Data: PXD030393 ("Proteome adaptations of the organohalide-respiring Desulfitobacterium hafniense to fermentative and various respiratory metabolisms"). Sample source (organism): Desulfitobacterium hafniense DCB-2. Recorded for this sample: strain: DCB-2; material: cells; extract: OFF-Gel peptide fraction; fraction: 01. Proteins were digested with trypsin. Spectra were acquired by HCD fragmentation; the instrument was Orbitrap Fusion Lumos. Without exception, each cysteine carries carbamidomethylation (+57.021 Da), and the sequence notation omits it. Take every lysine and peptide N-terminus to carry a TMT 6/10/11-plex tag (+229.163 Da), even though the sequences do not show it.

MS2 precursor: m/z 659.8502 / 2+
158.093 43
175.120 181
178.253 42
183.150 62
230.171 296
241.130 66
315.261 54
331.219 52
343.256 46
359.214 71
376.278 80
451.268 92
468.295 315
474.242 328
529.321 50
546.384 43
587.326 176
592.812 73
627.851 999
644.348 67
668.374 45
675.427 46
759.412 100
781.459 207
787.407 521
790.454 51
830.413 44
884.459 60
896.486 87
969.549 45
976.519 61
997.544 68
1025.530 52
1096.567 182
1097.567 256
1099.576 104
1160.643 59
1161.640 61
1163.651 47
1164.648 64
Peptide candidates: {"EDLAEPLM(+15.99)R": "high, 99%"}
Elemental formula: C53[13C]4H96N13[15N]O19S
Error: +4.3 ppm
From protein: UTP--glucose-1-phosphate uridylyltransferase (Dhaf_4514, B8FWL7)
Location: 276-284
Taxon: Desulfitobacterium hafniense
Observed mass: 1317.686 Da
Stretches of unproven order: A4-E5
Explained peaks: 627.851 = parent-CH4SO^2+, 787.407 = b5, 474.242 = b2, 468.295 = y4-CH4SO, 230.171 = tag ion, 781.459 = y7-CH4SO, 175.120 = y1, 587.326 = b3, 759.412 = a5, 896.486 = y8-CH4SO, 359.214 = b1, 997.544 = b7, 884.459 = b6, 331.219 = a1, 668.374 = y6-CH4SO, 969.549 = a7, 158.093 = y1-NH3